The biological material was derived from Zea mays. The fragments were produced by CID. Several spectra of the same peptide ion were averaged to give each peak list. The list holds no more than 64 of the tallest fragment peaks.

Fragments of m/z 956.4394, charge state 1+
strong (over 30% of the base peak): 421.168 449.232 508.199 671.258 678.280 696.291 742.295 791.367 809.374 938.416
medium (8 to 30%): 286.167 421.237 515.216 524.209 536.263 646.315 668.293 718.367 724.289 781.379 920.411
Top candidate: TLAYSC(cam)LE
Assignment confidence: 0.99
Mods: carbamidomethylation on C6; Elemental formula: C41H65N9O15S; Backbone bonds with an ion: 6 of 7; Protein match: Malate dehydrogenase, cytoplasmic (Q08062); Species: Zea mays; Residues whose order the peaks leave open: T1-L2
Labelled peaks:
* 809.374 = b7
* 742.295 = y6
* 508.199 = y4
* 671.258 = y5
* 696.291 = b6
* 678.280 = b6-H2O
* 421.168 = y3
* 791.367 = b7-H2O
* 449.232 = b4
* 938.416 = precursor-H2O
* 536.263 = b5
* 781.379 = a7
* 668.293 = a6
* 524.209 = YSC(cam)L internal
* 724.289 = y6-H2O
* 421.237 = a4